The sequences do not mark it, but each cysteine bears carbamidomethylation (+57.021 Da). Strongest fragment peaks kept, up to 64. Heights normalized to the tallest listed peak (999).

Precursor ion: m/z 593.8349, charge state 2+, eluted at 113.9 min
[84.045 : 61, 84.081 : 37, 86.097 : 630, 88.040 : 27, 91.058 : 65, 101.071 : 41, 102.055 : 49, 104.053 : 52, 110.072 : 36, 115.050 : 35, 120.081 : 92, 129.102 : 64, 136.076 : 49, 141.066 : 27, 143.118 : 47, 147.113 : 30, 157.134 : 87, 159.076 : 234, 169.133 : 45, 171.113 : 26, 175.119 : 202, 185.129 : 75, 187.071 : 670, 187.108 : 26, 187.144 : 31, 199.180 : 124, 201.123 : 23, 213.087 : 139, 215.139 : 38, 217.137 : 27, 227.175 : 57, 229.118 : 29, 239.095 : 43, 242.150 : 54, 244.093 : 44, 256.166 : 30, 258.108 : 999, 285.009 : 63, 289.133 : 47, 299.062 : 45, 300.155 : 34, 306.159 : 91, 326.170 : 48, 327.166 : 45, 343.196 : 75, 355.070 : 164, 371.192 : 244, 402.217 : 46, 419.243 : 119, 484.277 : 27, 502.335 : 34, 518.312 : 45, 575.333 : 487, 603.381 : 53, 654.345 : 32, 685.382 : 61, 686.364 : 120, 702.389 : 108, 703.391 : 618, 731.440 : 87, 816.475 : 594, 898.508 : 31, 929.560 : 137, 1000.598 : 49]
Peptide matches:
1. DAALLQGVLMR	confident
Formula: C51H91N15O15S
Precursor error: +1.1 ppm
Matched intensity: 77%
Backbone bonds with an ion: 9 of 10
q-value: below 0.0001
Protein: Glutathione synthetase (gss, A0A8C4F825)
Precursor neutral mass: 1185.655 Da
Labelled peaks:
[84.045 : 61 [immonium Q-17], 84.081 : 37 [unknown], 86.097 : 630 [immonium L/I], 88.040 : 27 [a1], 91.058 : 65 [unknown], 101.071 : 41 [immonium Q], 102.055 : 49 [unknown], 104.053 : 52 [immonium M], 110.072 : 36 [unknown], 115.050 : 35 [unknown], 120.081 : 92 [unknown], 129.102 : 64 [unknown], 136.076 : 49 [unknown], 141.066 : 27 [unknown], 143.118 : 47 [unknown], 147.113 : 30 [unknown], 157.134 : 87 [AL-28 internal], 159.076 : 234 [a2], 169.133 : 45 [unknown], 171.113 : 26 [unknown], 175.119 : 202 [y1], 185.129 : 75 [AL internal], 187.071 : 670 [b2], 187.108 : 26 [unknown], 187.144 : 31 [unknown], 199.180 : 124 [LL-28 internal], 201.123 : 23 [unknown], 213.087 : 139 [unknown], 215.139 : 38 [unknown], 217.137 : 27 [unknown], 227.175 : 57 [LL internal], 229.118 : 29 [unknown], 239.095 : 43 [unknown], 242.150 : 54 [LQ internal], 244.093 : 44 [unknown], 256.166 : 30 [AAL internal], 258.108 : 999 [b3], 285.009 : 63 [unknown], 289.133 : 47 [y2-17], 299.062 : 45 [unknown], 300.155 : 34 [unknown], 306.159 : 91 [y2], 326.170 : 48 [unknown], 327.166 : 45 [unknown], 343.196 : 75 [a4], 355.070 : 164 [unknown], 371.192 : 244 [b4], 402.217 : 46 [y3-17], 419.243 : 119 [y3], 484.277 : 27 [b5], 502.335 : 34 [unknown], 518.312 : 45 [y4], 575.333 : 487 [y5], 603.381 : 53 [unknown], 654.345 : 32 [unknown], 685.382 : 61 [unknown], 686.364 : 120 [y6-17], 702.389 : 108 [unknown], 703.391 : 618 [y6], 731.440 : 87 [unknown], 816.475 : 594 [y7], 898.508 : 31 [unknown], 929.560 : 137 [y8], 1000.598 : 49 [y9]]

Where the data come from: The sample originates from Dicentrarchus labrax. Experimental condition: material: liver; time: 85 days of feeding. Peptides were generated by digestion with trypsin. The spectra were recorded on Q Exactive.